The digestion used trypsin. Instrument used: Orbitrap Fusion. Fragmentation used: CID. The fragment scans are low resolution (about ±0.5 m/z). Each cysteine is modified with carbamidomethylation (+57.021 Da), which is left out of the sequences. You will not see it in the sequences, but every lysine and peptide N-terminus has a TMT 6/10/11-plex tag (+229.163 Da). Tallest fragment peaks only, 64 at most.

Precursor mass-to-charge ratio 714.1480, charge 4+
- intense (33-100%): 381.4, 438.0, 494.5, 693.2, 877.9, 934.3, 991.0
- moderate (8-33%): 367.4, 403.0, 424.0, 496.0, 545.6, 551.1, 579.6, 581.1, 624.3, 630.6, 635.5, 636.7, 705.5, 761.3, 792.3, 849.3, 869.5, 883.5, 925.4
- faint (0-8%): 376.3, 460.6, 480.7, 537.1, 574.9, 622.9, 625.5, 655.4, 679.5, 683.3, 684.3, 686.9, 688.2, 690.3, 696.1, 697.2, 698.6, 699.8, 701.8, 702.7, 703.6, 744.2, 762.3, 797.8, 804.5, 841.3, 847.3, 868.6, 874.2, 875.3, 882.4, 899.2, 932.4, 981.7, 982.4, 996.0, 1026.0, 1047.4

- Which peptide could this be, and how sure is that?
    AYCHILLGNYCVAVADAKK 0.99

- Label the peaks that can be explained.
  y2^2 367.4
y1 376.3
b4^2 381.4
y3^2 403.0
b5^2 438.0
b6^2 494.5
y5^2 496.0
y6^2 545.6
b7^2 551.1
b8^2 or y12-H2O^3 579.6
y7^2 581.1
b3 624.3
y8^2 630.6
b9^2 636.7
b4 761.3
b4 isotope 762.3
y10^2 792.3
y3 804.5
y11^2 849.3
y12^2 877.9
y13^2 934.3
y14^2 991.0

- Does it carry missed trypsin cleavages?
  1 in total, after K18.

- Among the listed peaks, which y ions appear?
  y1, y2, y3, y5, y6, y7, y8, y10, y11, y12, y13 and y14.

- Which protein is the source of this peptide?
  Protein SGT1 homolog (SUGT1, Q9Y2Z0), residues 52 to 70.